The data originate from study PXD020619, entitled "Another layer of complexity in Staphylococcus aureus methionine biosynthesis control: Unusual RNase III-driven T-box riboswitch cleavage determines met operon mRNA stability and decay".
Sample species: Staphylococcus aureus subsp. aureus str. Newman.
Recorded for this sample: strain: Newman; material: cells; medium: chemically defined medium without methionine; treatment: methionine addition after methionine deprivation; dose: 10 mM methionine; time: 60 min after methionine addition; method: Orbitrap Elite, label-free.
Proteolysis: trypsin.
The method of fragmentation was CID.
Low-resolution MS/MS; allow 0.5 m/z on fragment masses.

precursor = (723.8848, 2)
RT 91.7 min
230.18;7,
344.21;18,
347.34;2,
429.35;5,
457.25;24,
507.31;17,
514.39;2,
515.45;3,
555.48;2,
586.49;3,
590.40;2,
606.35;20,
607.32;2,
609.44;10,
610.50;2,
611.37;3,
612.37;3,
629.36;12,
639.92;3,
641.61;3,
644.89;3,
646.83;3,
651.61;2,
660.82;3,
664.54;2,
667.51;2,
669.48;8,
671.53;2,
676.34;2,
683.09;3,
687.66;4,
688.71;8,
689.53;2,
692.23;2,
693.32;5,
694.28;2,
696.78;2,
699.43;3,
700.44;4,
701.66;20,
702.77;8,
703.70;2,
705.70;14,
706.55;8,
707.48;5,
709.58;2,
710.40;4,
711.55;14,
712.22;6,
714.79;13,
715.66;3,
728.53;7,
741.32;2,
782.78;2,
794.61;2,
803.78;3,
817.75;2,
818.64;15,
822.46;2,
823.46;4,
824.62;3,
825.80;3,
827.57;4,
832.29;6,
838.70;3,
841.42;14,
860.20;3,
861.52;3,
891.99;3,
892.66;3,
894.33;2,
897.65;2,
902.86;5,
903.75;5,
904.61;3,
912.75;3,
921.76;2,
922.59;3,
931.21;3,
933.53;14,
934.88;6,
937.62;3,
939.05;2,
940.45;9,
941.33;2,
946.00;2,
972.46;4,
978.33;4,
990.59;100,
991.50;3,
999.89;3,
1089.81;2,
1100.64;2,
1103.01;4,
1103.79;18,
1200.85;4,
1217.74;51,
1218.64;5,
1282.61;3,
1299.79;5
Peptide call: [+57.0215]-TANIGDVIVC[+57.0215]TVK
Confidence in the match: good
PTMs: carbamidomethylation on the N-terminus and carbamidomethylation on C10; Elemental formula: C61H107N17O21S; Calculated monoisotopic mass: 1445.7548 Da; Backbone bonds with an ion: 9 of 12; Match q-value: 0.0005; Protein: Large ribosomal subunit protein uL14 (rplN, A6QJ82); Location: 32-44; Species: Staphylococcus aureus; Neutral mass: 1445.755 Da; Residues whose order the peaks leave open: T1-A2, T11-K13
Ions assigned:
- 347.34: y_3
- 507.31: y_4
- 606.35: y_5
- 818.64: y_7
- 933.53: y_8
- 990.59: y_9
- 1103.79: y_10
- 1217.74: y_11
- 609.44: y_11++
- 230.18: b_2
- 344.21: b_3
- 457.25: b_4
- 514.39: b_5
- 629.36: b_6
- 728.53: b_7
- 841.42: b_8
- 940.45: b_9
- 1100.64: b_10
- 611.37: b_6-H2O
- 710.40: b_7-H2O
- 823.46: b_8-H2O
- 922.59: b_9-H2O
- 1282.61: b_12-H2O
- 429.35: a_4
- 700.44: a_7
- 714.79: precursor-H2O++
- 607.32: y_5 M+1
- 941.33: b_9 M+1
- 991.50: y_9 M+1
- 1218.64: y_11 M+1